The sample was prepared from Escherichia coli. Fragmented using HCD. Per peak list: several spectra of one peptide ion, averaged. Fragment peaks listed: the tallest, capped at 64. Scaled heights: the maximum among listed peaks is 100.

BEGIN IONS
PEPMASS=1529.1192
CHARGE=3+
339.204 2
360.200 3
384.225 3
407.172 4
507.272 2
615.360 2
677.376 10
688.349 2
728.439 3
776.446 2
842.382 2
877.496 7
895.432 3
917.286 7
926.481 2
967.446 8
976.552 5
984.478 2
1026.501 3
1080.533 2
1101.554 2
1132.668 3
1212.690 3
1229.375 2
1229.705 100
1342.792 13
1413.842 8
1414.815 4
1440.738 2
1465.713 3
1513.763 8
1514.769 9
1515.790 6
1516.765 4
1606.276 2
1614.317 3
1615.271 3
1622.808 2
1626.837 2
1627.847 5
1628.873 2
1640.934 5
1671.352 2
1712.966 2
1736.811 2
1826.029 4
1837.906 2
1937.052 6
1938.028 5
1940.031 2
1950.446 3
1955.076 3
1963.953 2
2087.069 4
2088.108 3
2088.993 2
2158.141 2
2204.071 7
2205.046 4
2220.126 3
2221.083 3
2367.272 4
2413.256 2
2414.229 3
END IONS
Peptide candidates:
1. Q(pyro)GVVTDNGNVILDVHGM(ox)EILDPIAMENAINAIPGVVTVGLFANR, probability 70%
2. Q(pyro)GVVTDNGNVILDVHGMEILDPIAM(ox)ENAINAIPGVVTVGLFANR, probability 20%
Source protein: Ribose-5-phosphate isomerase A (rpiA, P0A7Z0)
Fragment matches for the leading candidate:
| m/z | ion |
|---|---|
| 1229.71 | y12+ |
| 1342.79 | y13+ |
| 677.38 | y6+ |
| 967.45 | b10+ |
| 1413.84 | y14+ |
| 877.50 | y8+ |
| 1937.05 | y19-H2O+ |
| 1938.03 | y19-NH3+ |
| 976.55 | y9+ |
| 1640.93 | y16+ |
| 2367.27 | y23+ |
| 1826.03 | y18+ |
| 2087.07 | b20-NH3+ |
| 1212.69 | y12-NH3+ |
| 1132.67 | y11+ |
| 360.20 | y3+ |
| 1955.08 | y19+ |
| 384.23 | internal GNVI |
| 507.27 | y4+ |
| 1101.55 | b21-NH3++ |
| 1080.53 | b11+ |
| 339.20 | internal AIPG |
| 615.36 | y12++ |
| 776.45 | y7+ |